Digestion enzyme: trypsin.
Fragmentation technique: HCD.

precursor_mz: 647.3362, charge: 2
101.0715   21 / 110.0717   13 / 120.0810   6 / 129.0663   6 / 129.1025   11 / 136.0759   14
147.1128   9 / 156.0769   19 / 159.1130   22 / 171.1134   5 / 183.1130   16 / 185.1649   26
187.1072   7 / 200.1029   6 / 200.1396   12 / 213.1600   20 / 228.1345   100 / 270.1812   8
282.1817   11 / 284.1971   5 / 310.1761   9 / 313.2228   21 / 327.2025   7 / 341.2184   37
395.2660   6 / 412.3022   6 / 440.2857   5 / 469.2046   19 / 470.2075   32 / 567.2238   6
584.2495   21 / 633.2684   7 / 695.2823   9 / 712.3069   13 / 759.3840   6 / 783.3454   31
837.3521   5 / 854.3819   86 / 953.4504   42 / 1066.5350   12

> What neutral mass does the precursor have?
1292.658 Da; that is (m/z − 1.00728) times 2.

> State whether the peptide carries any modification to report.
Yes. Mods: carbamidomethylation on C10.

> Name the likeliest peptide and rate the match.
AGVLVAAQNC[+57.0215]YK
Posterior probability: 99%

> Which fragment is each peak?
101.0715 → a2
129.0663 → b2
129.1025 → y1-H2O
136.0759 → immonium Y
147.1128 → y1
171.1134 → internal VA
185.1649 → internal VL-CO
200.1029 → internal AQ
200.1396 → a3
213.1600 → internal VL
228.1345 → b3
270.1812 → internal GVL
284.1971 → internal LVA
310.1761 → y2
313.2228 → a4
341.2184 → b4
440.2857 → b5
470.2075 → y3
567.2238 → y4-NH3
584.2495 → y4
695.2823 → y5-NH3
712.3069 → y5
783.3454 → y6
837.3521 → y7-NH3
854.3819 → y7
953.4504 → y8
1066.5350 → y9

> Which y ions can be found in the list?
y1, y2, y3, y4, y5, y6, y7, y8 and y9.

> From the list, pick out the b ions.
b2, b3, b4 and b5.